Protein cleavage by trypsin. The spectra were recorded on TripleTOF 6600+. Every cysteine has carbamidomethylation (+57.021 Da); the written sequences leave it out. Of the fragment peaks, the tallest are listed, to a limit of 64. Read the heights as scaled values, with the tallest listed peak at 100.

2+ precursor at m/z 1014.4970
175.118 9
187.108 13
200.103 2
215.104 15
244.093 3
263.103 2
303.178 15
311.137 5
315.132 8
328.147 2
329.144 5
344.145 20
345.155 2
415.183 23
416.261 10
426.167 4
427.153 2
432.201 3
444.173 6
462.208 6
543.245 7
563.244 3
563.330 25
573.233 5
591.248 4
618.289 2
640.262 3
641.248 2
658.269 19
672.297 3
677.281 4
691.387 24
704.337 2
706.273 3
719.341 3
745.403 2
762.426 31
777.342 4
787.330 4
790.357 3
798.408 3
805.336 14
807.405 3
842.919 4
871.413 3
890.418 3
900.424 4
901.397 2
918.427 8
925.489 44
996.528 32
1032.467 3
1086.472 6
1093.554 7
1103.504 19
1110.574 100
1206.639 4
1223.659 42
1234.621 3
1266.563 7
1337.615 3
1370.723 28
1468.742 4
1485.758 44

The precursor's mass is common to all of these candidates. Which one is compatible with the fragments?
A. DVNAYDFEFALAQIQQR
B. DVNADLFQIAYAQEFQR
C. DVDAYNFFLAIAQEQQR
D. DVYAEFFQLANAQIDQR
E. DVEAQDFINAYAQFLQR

(E)

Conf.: 99%
Ion assignments:
175.118  y1
303.178  y2
416.261  y3
563.330  y4
691.387  y5
762.426  y6
925.489  y7
996.528  y8
1110.574  y9
1223.659  y10
1370.723  y11
1485.758  y12
807.405  y13++
842.919  y14++
215.104  b2
344.145  b3
415.183  b4
543.245  b5
658.269  b6
805.336  b7
918.427  b8
1032.467  b9
1103.504  b10
1266.563  b11
1337.615  b12
745.403  y6-NH3
1093.554  y9-NH3
1206.639  y10-NH3
1468.742  y12-NH3
798.408  y13-H2O++
640.262  b6-H2O
641.248  b6-NH3
787.330  b7-H2O
900.424  b8-H2O
901.397  b8-NH3
1086.472  b10-NH3
187.108  a2
777.342  a7
200.103  internal AQ
244.093  internal QD
263.103  internal DF
311.137  internal EAQ-H2O
315.132  internal AQD
329.144  internal EAQ
444.173  internal EAQD